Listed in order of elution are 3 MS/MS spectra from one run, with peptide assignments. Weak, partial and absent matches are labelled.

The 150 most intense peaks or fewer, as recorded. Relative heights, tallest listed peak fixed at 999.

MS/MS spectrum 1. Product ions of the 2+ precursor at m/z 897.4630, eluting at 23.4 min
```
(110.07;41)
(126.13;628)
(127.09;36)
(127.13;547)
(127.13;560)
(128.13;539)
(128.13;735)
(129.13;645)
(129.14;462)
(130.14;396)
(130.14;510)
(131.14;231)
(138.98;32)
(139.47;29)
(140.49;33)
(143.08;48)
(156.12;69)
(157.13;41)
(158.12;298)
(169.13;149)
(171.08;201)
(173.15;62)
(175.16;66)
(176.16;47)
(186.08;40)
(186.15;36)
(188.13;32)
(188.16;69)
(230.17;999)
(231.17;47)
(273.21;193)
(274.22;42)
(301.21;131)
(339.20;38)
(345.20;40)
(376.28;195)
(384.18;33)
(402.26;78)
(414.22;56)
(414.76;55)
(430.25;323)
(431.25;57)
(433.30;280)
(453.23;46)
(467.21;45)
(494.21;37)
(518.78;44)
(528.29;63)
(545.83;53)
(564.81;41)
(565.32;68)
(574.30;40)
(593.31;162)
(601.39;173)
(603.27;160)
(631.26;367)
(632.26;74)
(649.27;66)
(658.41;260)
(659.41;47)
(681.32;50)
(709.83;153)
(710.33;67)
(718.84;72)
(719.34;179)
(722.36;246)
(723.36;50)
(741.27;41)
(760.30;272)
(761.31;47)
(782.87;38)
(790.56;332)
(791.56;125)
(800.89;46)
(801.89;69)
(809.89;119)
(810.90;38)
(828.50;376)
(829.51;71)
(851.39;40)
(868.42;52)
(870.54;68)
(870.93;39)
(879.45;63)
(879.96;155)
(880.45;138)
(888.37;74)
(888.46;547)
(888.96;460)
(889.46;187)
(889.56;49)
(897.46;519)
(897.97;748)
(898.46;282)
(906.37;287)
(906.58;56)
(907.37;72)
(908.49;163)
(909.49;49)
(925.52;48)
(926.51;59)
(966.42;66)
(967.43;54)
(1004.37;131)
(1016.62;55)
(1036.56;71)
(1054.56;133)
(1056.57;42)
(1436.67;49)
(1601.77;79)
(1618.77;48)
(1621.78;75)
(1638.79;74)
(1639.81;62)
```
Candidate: (+229.16)-AEYEEDK(+229.16)GK(+229.16) with a calcium ion in place of two protons (+37.947 Da); the site is not settled (prob. 90%)
Precursor neutral mass: 1792.911 Da
Peak assignments: tag reporter 126.13; tag reporter 127.13; tag reporter 127.13; tag reporter 128.13; tag reporter 128.13; tag reporter 129.13; tag reporter 129.14; tag reporter 130.14; tag reporter 130.14; tag reporter 131.14; whole tag 230.17; whole tag M+1 231.17; a1 273.21; a1 M+1 274.22; b1 301.21; y1 376.28; a2 402.26; b2 430.25; b2 M+1 431.25; y2 433.30; a3 565.32; b3 593.31; b7²⁺ 681.32; b8²⁺ 709.83; b8²⁺ M+1 710.33; b4 722.36; y3 790.56; y3 M+1 791.56; b5 851.39; prec-H2O²⁺ 888.46; prec-H2O²⁺ M+1 888.96; prec-H2O²⁺ M+2 889.46; prec²⁺ 897.46; prec²⁺ M+1 897.97; prec²⁺ M+2 898.46; y4-H2O 925.52; y4-NH3 926.51; b6 1004.37; y5-H2O 1054.56

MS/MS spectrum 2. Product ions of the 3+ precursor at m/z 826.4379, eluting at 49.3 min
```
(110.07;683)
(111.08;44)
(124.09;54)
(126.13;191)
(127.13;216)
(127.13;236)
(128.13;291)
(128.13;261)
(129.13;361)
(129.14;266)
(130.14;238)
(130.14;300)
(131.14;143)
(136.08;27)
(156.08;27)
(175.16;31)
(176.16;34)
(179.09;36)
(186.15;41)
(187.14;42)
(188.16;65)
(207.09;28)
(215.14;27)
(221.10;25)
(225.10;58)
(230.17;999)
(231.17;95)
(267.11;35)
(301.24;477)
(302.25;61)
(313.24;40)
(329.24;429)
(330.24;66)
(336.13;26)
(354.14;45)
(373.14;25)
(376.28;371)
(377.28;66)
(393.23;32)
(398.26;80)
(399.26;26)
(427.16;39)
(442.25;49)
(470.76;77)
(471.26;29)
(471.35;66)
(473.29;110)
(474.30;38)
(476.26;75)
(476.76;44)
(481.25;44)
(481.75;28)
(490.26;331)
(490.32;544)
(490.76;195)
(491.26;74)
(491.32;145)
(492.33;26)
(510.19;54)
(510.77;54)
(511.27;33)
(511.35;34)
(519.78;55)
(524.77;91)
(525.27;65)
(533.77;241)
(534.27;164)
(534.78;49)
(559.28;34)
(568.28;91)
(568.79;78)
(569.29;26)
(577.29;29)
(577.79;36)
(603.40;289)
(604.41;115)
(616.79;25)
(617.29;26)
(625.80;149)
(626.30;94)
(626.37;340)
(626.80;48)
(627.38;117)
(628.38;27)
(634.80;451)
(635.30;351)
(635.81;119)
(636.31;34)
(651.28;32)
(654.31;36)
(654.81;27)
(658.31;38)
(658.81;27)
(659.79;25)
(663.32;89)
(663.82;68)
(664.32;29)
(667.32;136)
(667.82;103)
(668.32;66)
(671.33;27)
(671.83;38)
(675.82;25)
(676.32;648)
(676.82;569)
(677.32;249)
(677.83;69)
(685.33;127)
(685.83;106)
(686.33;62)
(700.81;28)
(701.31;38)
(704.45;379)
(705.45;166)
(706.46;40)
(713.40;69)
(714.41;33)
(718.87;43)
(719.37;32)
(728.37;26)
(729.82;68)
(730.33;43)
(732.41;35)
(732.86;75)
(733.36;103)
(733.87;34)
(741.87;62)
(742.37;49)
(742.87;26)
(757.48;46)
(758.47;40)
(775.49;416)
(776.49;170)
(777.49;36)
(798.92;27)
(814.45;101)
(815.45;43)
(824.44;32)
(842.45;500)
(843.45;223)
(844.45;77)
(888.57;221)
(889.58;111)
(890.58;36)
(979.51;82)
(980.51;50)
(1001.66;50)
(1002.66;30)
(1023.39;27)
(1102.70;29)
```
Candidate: (+229.16)-VC(+57.02)IDSEH(+15.99)SSDTLLATLNK(+229.16) (prob. 55%)
Precursor neutral mass: 2476.292 Da
Peak assignments: H immonium 110.07; H immonium M+1 111.08; tag reporter 126.13; tag reporter 127.13; tag reporter 127.13; tag reporter 128.13; tag reporter 128.13; tag reporter 129.13; tag reporter 129.14; tag reporter 130.14; tag reporter 130.14; tag reporter 131.14; whole tag 230.17; whole tag M+1 231.17; a1 301.24; a1 M+1 302.25; b1 329.24; b1 M+1 330.24; y1 376.28; y1 M+1 377.28; y2-NH3 473.29; y2-NH3 M+1 474.30; y2 490.32; y2 M+1 491.32; y2 M+2 492.33; y3 603.40; y3 M+1 604.41; y4 704.45; y4 M+1 705.45; y4 M+2 706.46; b11-H2O²⁺ 729.82; b11-H2O²⁺ M+1 730.33; y5-H2O 757.48; y5 775.49; y5 M+1 776.49; y5 M+2 777.49; y6 888.57; y6 M+1 889.58; y6 M+2 890.58; y7 1001.66; y7 M+1 1002.66; y8 1102.70

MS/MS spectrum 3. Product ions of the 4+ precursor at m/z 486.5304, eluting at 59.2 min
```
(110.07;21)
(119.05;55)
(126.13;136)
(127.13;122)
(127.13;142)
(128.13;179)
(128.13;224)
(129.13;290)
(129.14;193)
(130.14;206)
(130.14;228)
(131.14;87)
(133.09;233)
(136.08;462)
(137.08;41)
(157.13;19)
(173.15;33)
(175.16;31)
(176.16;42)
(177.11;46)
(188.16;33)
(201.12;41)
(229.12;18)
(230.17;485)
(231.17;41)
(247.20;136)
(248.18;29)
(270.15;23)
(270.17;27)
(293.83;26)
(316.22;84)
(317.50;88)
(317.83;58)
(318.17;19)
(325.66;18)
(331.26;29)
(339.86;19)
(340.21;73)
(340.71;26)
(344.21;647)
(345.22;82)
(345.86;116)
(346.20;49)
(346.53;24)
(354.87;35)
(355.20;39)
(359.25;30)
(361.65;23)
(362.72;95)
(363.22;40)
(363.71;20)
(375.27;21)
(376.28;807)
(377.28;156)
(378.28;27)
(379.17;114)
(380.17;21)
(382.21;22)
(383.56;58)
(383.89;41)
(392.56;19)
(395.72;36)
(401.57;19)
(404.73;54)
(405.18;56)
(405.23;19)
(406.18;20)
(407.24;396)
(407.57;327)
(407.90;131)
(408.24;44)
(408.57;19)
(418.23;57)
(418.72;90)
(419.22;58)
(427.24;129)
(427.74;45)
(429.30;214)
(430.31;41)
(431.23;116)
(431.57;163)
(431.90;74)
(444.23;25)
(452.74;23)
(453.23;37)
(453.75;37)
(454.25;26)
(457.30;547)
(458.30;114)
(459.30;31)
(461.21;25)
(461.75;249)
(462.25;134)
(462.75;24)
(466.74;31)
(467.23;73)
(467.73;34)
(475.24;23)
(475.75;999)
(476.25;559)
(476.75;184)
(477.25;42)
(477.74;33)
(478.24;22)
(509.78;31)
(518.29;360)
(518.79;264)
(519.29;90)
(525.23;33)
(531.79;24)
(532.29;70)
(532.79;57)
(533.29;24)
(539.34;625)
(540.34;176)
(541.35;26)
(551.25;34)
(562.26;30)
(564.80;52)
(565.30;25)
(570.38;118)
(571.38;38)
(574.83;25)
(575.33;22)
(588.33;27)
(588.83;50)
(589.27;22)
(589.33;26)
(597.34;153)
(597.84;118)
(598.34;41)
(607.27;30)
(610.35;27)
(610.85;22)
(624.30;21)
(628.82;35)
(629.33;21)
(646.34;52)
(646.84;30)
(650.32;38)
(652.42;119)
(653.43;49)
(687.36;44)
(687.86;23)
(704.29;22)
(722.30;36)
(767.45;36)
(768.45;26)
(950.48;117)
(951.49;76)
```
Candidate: (+229.16)-NLLVENIIDIYK(+229.16) plus a calcium ion in place of two protons (+37.947 Da), site not determined (prob. 90%)
Precursor neutral mass: 1942.092 Da
Peak assignments: tag reporter 126.13; tag reporter 127.13; tag reporter 127.13; tag reporter 128.13; tag reporter 128.13; tag reporter 129.13; tag reporter 129.14; tag reporter 130.14; tag reporter 130.14; tag reporter 131.14; Y immonium 136.08; Y immonium M+1 137.08; whole tag 230.17; whole tag M+1 231.17; y2²⁺ 270.17; a1 316.22; b1 344.21; b1 M+1 345.22; y1-NH3 359.25; y1 376.28; y1 M+1 377.28; y1 M+2 378.28; a2 429.30; a2 M+1 430.31; b2 457.30; b2 M+1 458.30; b2 M+2 459.30; y2 539.34; y2 M+1 540.34; y2 M+2 541.35; b3 570.38; b3 M+1 571.38; y8-H2O²⁺ 628.82; y8-H2O²⁺ M+1 629.33; y3 652.42; y3 M+1 653.43; y9²⁺ 687.36; y9²⁺ M+1 687.86; y4 767.45; y4 M+1 768.45; b6 950.48; b6 M+1 951.49

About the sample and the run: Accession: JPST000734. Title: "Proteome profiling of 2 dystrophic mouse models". The specimen is from Mus musculus. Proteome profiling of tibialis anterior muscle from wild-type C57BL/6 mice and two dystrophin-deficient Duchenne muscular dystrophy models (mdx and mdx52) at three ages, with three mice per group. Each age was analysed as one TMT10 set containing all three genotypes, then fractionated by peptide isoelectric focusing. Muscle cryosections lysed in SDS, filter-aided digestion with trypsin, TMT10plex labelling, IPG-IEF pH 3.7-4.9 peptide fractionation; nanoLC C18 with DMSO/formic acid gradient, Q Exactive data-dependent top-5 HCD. Sample conditions: strain: C57BL/6 background; material: tibialis anterior muscle; health: mixed: healthy and Duchenne muscular dystrophy models; multiplexed genotypes: wild type, mdx, mdx52 (3 mice each); fraction: IEF fraction 45. The proteins were cleaved with trypsin. The measurements used Q Exactive as the mass spectrometer and HCD for fragmentation.